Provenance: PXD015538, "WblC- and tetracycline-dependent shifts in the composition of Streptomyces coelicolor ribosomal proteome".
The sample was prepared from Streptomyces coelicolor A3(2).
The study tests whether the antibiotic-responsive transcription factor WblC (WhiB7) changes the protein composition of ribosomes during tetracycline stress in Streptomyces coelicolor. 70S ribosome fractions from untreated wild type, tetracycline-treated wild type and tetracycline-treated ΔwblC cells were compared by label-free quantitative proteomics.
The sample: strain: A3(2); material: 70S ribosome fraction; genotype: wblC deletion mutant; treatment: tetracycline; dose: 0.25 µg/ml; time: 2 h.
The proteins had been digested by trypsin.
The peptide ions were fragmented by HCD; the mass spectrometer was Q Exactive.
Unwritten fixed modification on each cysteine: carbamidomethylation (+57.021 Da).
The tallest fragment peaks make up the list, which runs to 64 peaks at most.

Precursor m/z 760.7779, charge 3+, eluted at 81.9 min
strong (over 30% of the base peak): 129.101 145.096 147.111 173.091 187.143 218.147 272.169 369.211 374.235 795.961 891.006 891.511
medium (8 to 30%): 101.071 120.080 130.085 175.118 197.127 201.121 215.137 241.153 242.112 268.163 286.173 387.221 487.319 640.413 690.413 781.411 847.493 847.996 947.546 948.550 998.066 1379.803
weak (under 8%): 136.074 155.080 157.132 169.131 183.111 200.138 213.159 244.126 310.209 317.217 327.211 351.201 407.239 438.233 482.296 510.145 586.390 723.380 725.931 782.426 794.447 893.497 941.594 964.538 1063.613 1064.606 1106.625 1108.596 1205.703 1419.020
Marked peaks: 129.10 (y(1)-H2O), 130.09 (y(1)-NH3), 145.10 (a(2)), 147.11 (y(1)), 155.08 (b(2)-H2O), 173.09 (b(2)), 187.14 (int LT-CO), 197.13 (int LT-H2O), 200.14 (y(2)-H2O), 201.12 (y(2)-NH3), 213.16 (int IV), 215.14 (int LT), 218.15 (y(2)), 244.13 (int TAA), 268.16 (b(3)-H2O), 286.17 (b(3)), 317.22 (y(3)), 327.21 (int GLR), 369.21 (b(4)-H2O), 374.24 (y(4)), 387.22 (b(4)), 482.30 (b(5)-H2O), 487.32 (y(5)), 586.39 (y(6)), 690.41 (y(14)++), 725.93 (y(15)++), 782.43 (b(17)-H2O++), 847.49 (y(18)++), 848.00 (y(18)++ isotope), 891.01 (y(19)++), 891.51 (y(19)++ isotope), 947.55 (y(20)++), 998.07 (y(21)++), 1379.80 (y(14))
Sequence: TALTLSTAAAPGLRADAIVIGVAK
Probability correct: 0.99
Other candidates: none in contention
PTMs: none | Calculated mass: 2279.3213 Da | Mass error: -4.1 ppm | Cleavages seen: 13 of 23 | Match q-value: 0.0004 | Measured neutral mass: 2279.312 Da